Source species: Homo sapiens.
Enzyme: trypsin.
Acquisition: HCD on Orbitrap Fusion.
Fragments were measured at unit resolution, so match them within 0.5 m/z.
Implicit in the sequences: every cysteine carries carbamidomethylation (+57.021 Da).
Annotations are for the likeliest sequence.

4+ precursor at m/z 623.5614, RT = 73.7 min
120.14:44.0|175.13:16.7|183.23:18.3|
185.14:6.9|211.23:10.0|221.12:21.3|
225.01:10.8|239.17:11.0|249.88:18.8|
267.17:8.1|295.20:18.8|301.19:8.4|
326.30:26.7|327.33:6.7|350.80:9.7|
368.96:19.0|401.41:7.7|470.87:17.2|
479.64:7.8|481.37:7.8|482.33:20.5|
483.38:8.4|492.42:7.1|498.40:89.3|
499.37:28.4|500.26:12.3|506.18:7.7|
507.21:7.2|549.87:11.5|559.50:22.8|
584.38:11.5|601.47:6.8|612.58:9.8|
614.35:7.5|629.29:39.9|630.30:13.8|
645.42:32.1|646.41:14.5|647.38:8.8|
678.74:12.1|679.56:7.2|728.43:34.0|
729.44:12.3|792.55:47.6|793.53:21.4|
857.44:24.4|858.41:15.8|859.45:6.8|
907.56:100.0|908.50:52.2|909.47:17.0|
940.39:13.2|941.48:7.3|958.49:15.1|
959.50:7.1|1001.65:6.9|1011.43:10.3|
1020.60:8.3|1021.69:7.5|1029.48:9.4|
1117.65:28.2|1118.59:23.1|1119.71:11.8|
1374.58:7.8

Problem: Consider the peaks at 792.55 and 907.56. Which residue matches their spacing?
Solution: They sit 115.01 apart, and that matches aspartate (D) (residue mass 115.03).

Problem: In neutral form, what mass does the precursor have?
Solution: The neutral mass is 2490.216 Da, from (m/z − 1.00728) × 4.

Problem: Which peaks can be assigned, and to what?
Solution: y1 175.13, y3 401.41, y4 498.40, y4^2 249.88, y5 645.42, y6 792.55, y7 907.56, y8 1020.60, y9 1117.65, y9^2 559.50, b4 482.33, b5 629.29, b6 728.43, b7 857.44, b8 958.49, b8^2 479.64, b9 1029.48, b13 1374.58, y4-NH3 481.37, b8-H2O 940.39, b9-H2O 1011.43, immonium F 120.14, b4 isotope 483.38, y4 isotope 499.37, b5 isotope 630.30, y5 isotope 646.41, b6 isotope 729.44, y6 isotope 793.53, b7 isotope 858.41, y7 isotope 908.50, b8 isotope 959.50, y9 isotope 1118.59

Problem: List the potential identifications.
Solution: NTHEFVETASSGNPLDFFPILR - secure, 99%

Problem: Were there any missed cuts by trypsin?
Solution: The peptide contains none.

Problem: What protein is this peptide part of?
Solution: Cytochrome P450 1A2 (CYP1A2, P05177), residues 222 to 243.